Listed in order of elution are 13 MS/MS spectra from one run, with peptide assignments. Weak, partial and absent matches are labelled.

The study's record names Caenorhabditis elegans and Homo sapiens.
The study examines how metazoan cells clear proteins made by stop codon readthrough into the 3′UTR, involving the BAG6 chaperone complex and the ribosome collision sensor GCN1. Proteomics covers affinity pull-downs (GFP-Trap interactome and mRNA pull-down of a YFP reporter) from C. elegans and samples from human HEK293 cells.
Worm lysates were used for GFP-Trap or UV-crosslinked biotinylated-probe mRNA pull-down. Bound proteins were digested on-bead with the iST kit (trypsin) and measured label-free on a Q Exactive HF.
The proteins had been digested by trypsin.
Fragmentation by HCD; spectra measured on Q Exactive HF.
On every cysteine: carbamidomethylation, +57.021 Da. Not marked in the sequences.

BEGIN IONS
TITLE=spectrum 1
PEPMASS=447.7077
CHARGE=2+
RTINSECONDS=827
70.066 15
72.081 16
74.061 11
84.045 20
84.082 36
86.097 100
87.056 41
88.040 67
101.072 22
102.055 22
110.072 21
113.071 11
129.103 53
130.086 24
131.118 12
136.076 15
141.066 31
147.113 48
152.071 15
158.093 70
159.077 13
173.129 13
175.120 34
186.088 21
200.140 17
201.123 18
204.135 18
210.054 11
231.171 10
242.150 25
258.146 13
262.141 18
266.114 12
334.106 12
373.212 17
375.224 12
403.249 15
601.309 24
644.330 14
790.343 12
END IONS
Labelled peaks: no assignments
What it could be: none found
Precursor neutral mass: 893.401 Da

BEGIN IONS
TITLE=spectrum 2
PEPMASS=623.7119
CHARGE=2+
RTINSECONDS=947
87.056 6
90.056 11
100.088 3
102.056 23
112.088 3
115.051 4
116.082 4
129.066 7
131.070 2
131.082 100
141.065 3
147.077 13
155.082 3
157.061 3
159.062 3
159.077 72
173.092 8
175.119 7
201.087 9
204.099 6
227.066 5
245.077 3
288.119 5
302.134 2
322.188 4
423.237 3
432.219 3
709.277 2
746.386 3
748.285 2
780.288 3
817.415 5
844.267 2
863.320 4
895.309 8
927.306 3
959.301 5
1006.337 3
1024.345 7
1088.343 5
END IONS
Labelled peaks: no assignments
What it could be: none found
Precursor neutral mass: 1245.409 Da

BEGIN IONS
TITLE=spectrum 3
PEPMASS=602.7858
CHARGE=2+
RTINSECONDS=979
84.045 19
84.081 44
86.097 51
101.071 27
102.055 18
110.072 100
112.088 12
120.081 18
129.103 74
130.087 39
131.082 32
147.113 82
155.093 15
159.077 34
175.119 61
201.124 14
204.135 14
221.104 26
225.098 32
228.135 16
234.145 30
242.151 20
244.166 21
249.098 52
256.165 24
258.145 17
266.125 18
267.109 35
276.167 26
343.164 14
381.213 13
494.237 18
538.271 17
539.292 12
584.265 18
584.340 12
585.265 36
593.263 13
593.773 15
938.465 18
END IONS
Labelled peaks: no assignments
What it could be: no peptide assigned
Precursor neutral mass: 1203.557 Da

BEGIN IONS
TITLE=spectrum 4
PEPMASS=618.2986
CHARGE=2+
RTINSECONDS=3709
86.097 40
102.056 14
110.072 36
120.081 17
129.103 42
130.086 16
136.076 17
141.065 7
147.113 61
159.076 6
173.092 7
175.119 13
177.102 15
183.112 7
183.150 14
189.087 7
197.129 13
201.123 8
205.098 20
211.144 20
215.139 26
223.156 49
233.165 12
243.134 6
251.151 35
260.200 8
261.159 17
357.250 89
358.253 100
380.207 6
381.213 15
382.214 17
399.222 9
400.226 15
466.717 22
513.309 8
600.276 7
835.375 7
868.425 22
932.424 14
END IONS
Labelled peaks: 102.056 E immonium | 120.081 F immonium | 175.119 y1 | 177.102 a2 | 205.098 b2 | 466.717 y8(2+) | 835.375 y7 | 868.425 y8-CH4SO | 932.424 y8
What it could be: {"GFVPNM(+15.99)NVEGR": "65%", "another sequence or form": "35%"}
Precursor neutral mass: 1234.583 Da

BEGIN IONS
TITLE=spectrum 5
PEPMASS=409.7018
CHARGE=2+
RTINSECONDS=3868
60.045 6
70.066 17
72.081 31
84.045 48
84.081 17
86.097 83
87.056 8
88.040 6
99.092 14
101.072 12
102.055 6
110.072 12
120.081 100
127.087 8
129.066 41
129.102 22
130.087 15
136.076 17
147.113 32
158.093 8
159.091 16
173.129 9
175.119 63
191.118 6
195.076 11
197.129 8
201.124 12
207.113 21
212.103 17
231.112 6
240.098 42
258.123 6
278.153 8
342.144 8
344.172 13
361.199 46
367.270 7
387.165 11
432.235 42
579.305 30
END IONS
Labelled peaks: no assignments
What it could be: unidentified
Precursor neutral mass: 817.389 Da

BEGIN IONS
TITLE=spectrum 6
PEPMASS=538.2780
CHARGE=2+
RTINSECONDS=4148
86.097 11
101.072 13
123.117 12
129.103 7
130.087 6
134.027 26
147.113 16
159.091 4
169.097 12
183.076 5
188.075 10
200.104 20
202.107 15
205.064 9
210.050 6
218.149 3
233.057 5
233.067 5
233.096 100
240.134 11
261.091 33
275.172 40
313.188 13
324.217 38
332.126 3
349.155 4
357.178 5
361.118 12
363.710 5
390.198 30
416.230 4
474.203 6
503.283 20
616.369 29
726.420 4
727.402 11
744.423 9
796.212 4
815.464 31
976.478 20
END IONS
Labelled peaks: 86.097 L/I immonium | 101.072 Q immonium | 129.103 y1-H2O | 130.087 y1-NH3 | 147.113 y1 | 218.149 y2 | 233.096 a2 | 261.091 b2 | 313.188 internal AIQ | 332.126 b3 | 357.178 internal IQD | 363.710 y7-H2O(2+) | 503.283 y5 | 726.420 y7-H2O | 727.402 y7-NH3 | 744.423 y7 | 815.464 y8
What it could be: {"(+42.01)-M(+15.99)AAIQDGLAK": "45%", "(+42.01)-M(+15.99)AAQIDGLAK": "20%", "another sequence or form": "35%"}
The peaks leave doubt about the order of one residue pair.
Precursor neutral mass: 1074.541 Da

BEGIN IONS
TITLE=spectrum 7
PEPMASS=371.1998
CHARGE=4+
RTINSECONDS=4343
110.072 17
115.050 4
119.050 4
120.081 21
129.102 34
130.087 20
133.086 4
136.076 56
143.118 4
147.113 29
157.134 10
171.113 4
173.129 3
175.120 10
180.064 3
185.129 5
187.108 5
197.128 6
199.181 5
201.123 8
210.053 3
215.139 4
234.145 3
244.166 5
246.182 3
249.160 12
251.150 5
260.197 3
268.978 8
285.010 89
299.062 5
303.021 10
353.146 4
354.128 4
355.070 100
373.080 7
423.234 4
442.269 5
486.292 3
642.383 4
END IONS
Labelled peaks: no assignments
What it could be: not identified
Precursor neutral mass: 1480.770 Da

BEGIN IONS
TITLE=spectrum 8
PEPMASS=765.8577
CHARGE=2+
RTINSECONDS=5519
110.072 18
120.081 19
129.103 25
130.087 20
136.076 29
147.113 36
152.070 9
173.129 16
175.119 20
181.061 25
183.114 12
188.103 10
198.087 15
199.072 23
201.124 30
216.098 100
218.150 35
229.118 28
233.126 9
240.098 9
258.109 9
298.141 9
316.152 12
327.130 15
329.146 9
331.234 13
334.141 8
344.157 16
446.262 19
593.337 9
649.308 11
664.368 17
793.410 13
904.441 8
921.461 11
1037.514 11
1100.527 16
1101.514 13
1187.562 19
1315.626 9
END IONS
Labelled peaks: no assignments
What it could be: unassigned
Precursor neutral mass: 1529.701 Da

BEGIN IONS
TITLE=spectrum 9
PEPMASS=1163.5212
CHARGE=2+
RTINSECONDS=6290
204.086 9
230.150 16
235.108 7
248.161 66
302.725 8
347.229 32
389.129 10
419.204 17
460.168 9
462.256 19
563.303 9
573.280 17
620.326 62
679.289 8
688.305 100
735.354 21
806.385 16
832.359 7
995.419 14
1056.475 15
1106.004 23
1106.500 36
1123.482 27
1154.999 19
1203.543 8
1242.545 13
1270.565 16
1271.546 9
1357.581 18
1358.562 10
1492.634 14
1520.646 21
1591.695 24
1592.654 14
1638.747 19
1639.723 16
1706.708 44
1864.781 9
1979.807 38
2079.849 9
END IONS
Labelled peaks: no assignments
What it could be: none found
Precursor neutral mass: 2325.028 Da

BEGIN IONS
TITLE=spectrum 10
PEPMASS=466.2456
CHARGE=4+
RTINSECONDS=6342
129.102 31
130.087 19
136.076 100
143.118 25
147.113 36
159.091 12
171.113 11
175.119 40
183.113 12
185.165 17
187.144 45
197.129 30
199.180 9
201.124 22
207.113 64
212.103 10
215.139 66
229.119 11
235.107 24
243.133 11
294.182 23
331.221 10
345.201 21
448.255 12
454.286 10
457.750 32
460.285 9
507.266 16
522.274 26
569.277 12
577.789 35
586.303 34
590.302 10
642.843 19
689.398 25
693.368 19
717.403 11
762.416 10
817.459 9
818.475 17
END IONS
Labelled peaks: 136.076 Y immonium | 143.118 internal GL-CO | 171.113 internal GL | 175.119 y1 | 187.144 internal LT-CO | 197.129 internal LT-H2O | 207.113 a2 | 215.139 internal LT | 235.107 b2 | 243.133 internal EL | 331.221 y2 | 457.750 y7(2+) | 522.274 y8(2+) | 577.789 y9-NH3(2+) | 586.303 y9(2+) | 590.302 y4-NH3 | 642.843 y10(2+) | 693.368 y11(2+)
What it could be: {"AYELTLQEGLHFERR": "99%"}
Chemical formula: C83H128N24O25
Precursor mass error: +2.7 ppm
Backbone bonds with an ion: 8 of 14
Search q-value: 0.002
Precursor neutral mass: 1860.953 Da

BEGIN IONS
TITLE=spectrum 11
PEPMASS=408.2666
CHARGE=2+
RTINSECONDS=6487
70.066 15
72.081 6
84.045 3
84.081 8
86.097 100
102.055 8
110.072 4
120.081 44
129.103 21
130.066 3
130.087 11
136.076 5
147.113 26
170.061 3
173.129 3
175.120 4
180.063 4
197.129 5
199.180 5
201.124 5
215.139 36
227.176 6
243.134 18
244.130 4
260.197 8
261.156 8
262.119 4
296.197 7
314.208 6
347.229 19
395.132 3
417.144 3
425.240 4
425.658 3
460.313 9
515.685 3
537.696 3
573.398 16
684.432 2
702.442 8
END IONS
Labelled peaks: 84.045 E-H2O immonium | 84.081 K-NH3 immonium | 86.097 L/I immonium | 102.055 E immonium | 129.103 y1-H2O | 130.087 y1-NH3 | 147.113 y1 | 173.129 internal LS-CO | 199.180 internal IL-CO | 201.124 internal LS | 215.139 a2 | 227.176 internal IL | 243.134 b2 | 260.197 y2 | 296.197 internal ILS-H2O | 314.208 internal ILS | 347.229 y3 | 460.313 y4 | 573.398 y5 | 684.432 y6-H2O | 702.442 y6
What it could be: {"LEILSLK": "90%", "LELLSLK": "5%"}
Leucine and isoleucine cannot be told apart here.
Chemical formula: C38H70N8O11
Precursor mass error: +2.7 ppm
Backbone bonds with an ion: 6 of 6
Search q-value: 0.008
Precursor neutral mass: 814.519 Da

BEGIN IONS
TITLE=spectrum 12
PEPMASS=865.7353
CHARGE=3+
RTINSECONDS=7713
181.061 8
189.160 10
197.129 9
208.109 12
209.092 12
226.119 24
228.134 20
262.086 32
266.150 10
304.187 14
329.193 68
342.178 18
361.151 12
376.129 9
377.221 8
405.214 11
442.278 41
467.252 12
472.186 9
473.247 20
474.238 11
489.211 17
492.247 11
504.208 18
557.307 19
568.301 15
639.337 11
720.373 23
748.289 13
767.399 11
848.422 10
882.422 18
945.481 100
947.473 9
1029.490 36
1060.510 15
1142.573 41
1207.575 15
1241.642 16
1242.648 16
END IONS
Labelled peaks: no assignments
What it could be: no confident match
Precursor neutral mass: 2594.184 Da

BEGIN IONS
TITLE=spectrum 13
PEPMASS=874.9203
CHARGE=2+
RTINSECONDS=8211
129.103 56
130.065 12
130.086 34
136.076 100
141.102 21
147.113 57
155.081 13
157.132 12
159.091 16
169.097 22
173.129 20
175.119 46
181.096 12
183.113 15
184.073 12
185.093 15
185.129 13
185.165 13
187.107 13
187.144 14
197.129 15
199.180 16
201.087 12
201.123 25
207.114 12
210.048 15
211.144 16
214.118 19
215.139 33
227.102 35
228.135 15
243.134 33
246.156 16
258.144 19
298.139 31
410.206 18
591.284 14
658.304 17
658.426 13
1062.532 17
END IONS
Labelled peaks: no assignments
What it could be: no reliable match
Precursor neutral mass: 1747.826 Da